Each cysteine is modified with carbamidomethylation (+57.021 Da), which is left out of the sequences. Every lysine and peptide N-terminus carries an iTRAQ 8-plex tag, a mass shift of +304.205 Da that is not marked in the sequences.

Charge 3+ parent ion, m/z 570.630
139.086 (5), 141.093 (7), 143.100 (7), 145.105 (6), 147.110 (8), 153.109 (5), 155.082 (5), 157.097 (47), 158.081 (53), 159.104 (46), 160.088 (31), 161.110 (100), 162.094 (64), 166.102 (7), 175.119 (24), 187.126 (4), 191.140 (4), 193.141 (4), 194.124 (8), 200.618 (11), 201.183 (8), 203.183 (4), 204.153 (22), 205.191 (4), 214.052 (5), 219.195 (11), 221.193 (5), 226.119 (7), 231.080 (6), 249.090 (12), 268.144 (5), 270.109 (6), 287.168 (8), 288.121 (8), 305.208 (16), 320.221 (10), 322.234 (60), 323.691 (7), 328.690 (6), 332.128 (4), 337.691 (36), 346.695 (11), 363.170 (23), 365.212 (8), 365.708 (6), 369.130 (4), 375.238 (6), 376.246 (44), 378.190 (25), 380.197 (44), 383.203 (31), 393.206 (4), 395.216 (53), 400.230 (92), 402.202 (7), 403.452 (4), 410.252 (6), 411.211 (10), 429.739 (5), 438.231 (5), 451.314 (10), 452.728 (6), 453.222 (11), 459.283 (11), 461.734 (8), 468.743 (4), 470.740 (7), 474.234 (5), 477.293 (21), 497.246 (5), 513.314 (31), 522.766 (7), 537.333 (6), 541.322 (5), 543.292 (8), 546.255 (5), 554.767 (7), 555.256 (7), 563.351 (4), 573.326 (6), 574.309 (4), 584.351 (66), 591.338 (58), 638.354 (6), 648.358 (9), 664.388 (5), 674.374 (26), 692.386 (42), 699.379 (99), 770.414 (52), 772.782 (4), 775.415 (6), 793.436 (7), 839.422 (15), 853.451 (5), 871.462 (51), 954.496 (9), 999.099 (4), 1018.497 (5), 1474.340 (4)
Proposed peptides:
1. ATNTM(+15.99)TADALPQR: very strong, 99%
Modified residues: oxidation on M5
Elemental formula: C63[13C]7H120N21[15N]O25S
Theoretical neutral mass: 1708.8721 Da
Explained intensity: 43%
Bond coverage: 11 of 12
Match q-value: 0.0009
Species: Phaeodactylum tricornutum
Measured neutral mass: 1708.868 Da
What each peak is: y6 = 699.379; y3 = 400.230; y5 = 584.351; b3 = 591.338; y7 = 770.414; y8 = 871.462; b1 = 376.246; b4 = 692.386; y3-NH3 = 383.203; y4 = 513.314; b4-H2O = 674.374; y1 = 175.119; b2 = 477.293; b5 = 839.422; internal TM(+15.99) = 249.090; y3++ = 200.618; b2-H2O = 459.283; y9-CH4SO = 954.496; internal TAD = 288.121; internal PQ = 226.119; internal TM(+15.99)-H2O = 231.080; b3-H2O = 573.326; internal TAD-H2O = 270.109; y9 = 1018.497; y8-H2O = 853.451; a4 = 664.388; b3-NH3 = 574.309

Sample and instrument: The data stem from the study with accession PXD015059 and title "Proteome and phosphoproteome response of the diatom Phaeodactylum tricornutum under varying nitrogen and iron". The sample analysed here came from Phaeodactylum tricornutum. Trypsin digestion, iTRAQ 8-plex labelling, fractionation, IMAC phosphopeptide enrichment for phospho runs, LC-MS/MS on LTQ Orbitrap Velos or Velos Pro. Sample details: material: cells. Enzyme used for proteolysis: trypsin. Tandem mass spectra were obtained on LTQ Orbitrap Velos.